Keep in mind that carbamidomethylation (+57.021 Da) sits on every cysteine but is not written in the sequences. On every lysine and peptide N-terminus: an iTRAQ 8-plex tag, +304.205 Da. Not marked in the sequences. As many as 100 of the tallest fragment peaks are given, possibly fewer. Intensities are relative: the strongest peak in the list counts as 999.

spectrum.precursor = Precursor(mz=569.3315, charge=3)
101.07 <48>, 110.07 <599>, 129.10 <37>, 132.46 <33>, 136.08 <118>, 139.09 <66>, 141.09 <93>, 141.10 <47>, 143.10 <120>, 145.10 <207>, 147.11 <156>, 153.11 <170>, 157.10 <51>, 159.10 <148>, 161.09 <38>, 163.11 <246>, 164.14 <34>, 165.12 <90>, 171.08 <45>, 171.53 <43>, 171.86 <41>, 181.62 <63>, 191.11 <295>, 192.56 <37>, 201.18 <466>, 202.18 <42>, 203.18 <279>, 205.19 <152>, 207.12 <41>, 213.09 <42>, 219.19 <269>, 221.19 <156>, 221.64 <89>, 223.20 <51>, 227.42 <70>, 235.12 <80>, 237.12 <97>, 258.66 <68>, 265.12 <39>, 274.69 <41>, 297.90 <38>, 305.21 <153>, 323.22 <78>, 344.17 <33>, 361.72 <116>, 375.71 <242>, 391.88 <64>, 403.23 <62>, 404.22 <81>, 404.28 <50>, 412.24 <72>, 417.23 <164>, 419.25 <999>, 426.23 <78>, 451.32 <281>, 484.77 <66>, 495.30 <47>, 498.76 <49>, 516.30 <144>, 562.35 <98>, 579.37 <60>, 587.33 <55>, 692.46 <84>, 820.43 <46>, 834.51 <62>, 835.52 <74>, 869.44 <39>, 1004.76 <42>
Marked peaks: y1 +K (451.32), y2 +Q (579.37), y3 +I (692.46), b1 +N (419.25), b2 +P (516.30), b4^2 +PH (375.71), b5^2 +T (426.23), y2-NH3 (562.35), y7-NH3^2 (587.33), b5-H2O^2 (417.23), b6-H2O^2 (498.76), imm(Q) (101.07), imm(H) (110.07), imm(Y) (136.08), tag ion (305.21)
Proposed sequence: NPPHTYIQK, 99%
Modifications: only the fixed ones | Formula: C64[13C]14H124N20[15N]2O20 | Calculated monoisotopic mass: 1704.9773 Da | Precursor mass error: -2.7 ppm | Bond coverage: 7 of 8

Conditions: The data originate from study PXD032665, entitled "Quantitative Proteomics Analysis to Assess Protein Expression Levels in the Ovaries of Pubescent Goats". The sample derives from Capra hircus. Sample conditions: strain: Anhui white goat; material: ovary; itraq mix: prepubertal and pubertal ovaries. The peptides result from digestion with trypsin. Data were collected on Q Exactive HF.